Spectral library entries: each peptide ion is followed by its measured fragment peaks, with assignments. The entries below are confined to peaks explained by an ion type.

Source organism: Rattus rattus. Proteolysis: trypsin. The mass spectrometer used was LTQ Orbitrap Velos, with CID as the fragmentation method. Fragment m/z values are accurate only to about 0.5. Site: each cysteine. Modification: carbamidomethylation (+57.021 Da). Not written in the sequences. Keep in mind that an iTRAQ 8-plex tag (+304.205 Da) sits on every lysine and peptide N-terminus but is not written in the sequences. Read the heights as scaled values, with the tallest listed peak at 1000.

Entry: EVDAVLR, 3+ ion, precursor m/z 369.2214
175.12 ... 26 = y(1)+; 267.15 ... 156 = b(2)++;
287.29 ... 272 = y(5)++; 288.27 ... 468 = y(2)+;
324.73 ... 163 = b(3)++; 336.84 ... 611 = y(6)++;
387.22 ... 625 = y(3)+; 388.41 ... 34 = y(3)+ isotope;
400.73 ... 129 = b(5)-H2O++; 409.84 ... 164 = b(5)++;
434.30 ... 1000 = b(1)+; 435.29 ... 51 = b(1)+ isotope;
458.36 ... 292 = y(4)+; 459.45 ... 40 = y(4)+ isotope;
515.35 ... 49 = b(2)-H2O+; 533.30 ... 282 = b(2)+;
534.32 ... 34 = b(2)+ isotope; 573.34 ... 510 = y(5)+;
574.30 ... 83 = y(5)+ isotope; 648.38 ... 191 = b(3)+;
649.50 ... 22 = b(3)+ isotope; 672.45 ... 54 = y(6)+;
719.42 ... 77 = b(4)+
P(correct): 98%

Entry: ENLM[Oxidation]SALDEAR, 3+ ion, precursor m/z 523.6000
246.24 ... 84 = y(2)+; 331.33 ... 137 = b(3)++;
375.28 ... 113 = y(3)+; 381.39 ... 59 = y(7)++;
404.73 ... 413 = b(4)++; 434.35 ... 152 = b(1)+;
439.38 ... 314 = b(5)-H2O++; 445.90 ... 240 = y(8)-H2O++;
448.29 ... 139 = b(5)++; 454.76 ... 181 = y(8)++;
474.84 ... 680 = b(6)-H2O++; 483.86 ... 126 = b(6)++;
490.24 ... 673 = y(4)+; 491.33 ... 57 = y(4)+ isotope;
540.21 ... 144 = b(7)++; 548.33 ... 375 = b(2)+;
549.38 ... 55 = b(2)+ isotope; 597.94 ... 67 = b(8)++;
603.38 ... 1000 = y(5)+; 604.37 ... 137 = y(5)+ isotope;
661.44 ... 504 = b(3)+; 674.40 ... 158 = y(6)+;
675.35 ... 42 = y(6)+ isotope; 761.46 ... 529 = y(7)+;
762.47 ... 88 = y(7)+ isotope; 808.51 ... 90 = b(4)+;
809.60 ... 38 = b(4)+ isotope; 890.43 ... 131 = y(8)-H2O+;
908.48 ... 83 = y(8)+; 966.61 ... 105 = b(6)+
P(correct): 99%

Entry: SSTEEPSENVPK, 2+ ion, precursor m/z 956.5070
392.34 ... 68 = b(1)+; 451.34 ... 164 = y(1)+ or a(2)+;
479.31 ... 46 = b(2)+; 530.34 ... 63 = y(2)-H2O+;
548.37 ... 956 = y(2)+; 549.42 ... 197 = y(2)+ isotope;
562.31 ... 62 = b(3)-H2O+; 647.43 ... 52 = y(3)+;
681.52 ... 44 = a(4)+; 691.47 ... 65 = b(4)-H2O+;
709.41 ... 285 = b(4)+; 761.58 ... 141 = y(4)+;
810.56 ... 77 = a(5)+; 820.57 ... 83 = b(5)-H2O+;
838.50 ... 1000 = b(5)+; 839.53 ... 216 = b(5)+ isotope;
890.53 ... 59 = y(5)+; 1004.50 ... 44 = b(7)-H2O+;
1022.62 ... 51 = b(7)+; 1074.68 ... 651 = y(7)+;
1075.65 ... 166 = y(7)+ isotope; 1151.68 ... 145 = b(8)+;
1152.56 ... 57 = b(8)+ isotope; 1203.71 ... 104 = y(8)+;
1204.65 ... 76 = y(8)+ isotope; 1265.59 ... 307 = b(9)+;
1266.60 ... 106 = b(9)+ isotope; 1336.69 ... 86 = a(10)+;
1346.62 ... 163 = b(10)-H2O+; 1364.65 ... 923 = b(10)+;
1365.65 ... 400 = b(10)+ isotope; 1520.83 ... 67 = y(11)+
P(correct): 99%